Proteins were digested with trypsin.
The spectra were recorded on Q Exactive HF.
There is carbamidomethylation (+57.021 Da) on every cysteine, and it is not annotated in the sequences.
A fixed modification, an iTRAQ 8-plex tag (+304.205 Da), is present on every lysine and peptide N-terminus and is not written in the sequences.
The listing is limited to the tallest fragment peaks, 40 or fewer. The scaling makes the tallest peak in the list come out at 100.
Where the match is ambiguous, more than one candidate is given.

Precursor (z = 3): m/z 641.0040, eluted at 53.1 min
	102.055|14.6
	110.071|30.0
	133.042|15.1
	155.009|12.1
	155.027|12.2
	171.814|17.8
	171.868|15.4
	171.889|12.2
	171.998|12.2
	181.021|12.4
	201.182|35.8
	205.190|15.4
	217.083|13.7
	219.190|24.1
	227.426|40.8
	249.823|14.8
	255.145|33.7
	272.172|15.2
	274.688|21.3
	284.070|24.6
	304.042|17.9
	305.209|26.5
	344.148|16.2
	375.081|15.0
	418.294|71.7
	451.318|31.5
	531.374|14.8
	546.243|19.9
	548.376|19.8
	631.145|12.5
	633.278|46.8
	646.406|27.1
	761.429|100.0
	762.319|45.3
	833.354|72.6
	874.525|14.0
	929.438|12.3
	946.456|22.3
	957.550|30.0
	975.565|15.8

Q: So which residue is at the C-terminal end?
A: That is arginine (R).

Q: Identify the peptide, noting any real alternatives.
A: ILDDLTIAESNCPR, probability 99%

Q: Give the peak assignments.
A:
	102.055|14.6 [E immonium]
	110.071|30.0 [unassigned]
	133.042|15.1 [C(cam) immonium]
	155.009|12.1 [unassigned]
	155.027|12.2 [unassigned]
	171.814|17.8 [unassigned]
	171.868|15.4 [unassigned]
	171.889|12.2 [unassigned]
	171.998|12.2 [unassigned]
	181.021|12.4 [unassigned]
	201.182|35.8 [unassigned]
	205.190|15.4 [unassigned]
	217.083|13.7 [internal ES]
	219.190|24.1 [unassigned]
	227.426|40.8 [unassigned]
	249.823|14.8 [unassigned]
	255.145|33.7 [y2-17]
	272.172|15.2 [y2]
	274.688|21.3 [unassigned]
	284.070|24.6 [unassigned]
	304.042|17.9 [unassigned]
	305.209|26.5 [unassigned]
	344.148|16.2 [unassigned]
	375.081|15.0 [unassigned]
	418.294|71.7 [b1]
	451.318|31.5 [unassigned]
	531.374|14.8 [b2]
	546.243|19.9 [y4]
	548.376|19.8 [unassigned]
	631.145|12.5 [unassigned]
	633.278|46.8 [y5]
	646.406|27.1 [b3]
	761.429|100.0 [b4]
	762.319|45.3 [y6]
	833.354|72.6 [y7]
	874.525|14.0 [b5]
	929.438|12.3 [unassigned]
	946.456|22.3 [y8]
	957.550|30.0 [b6-18]
	975.565|15.8 [b6]

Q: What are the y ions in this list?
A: y2, y4, y5, y6, y7 and y8.

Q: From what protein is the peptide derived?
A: Collagen alpha-3(VI) chain (A0A8C2RV80), residues 2384 to 2397; the same sequence is also encoded elsewhere (other genes: 4).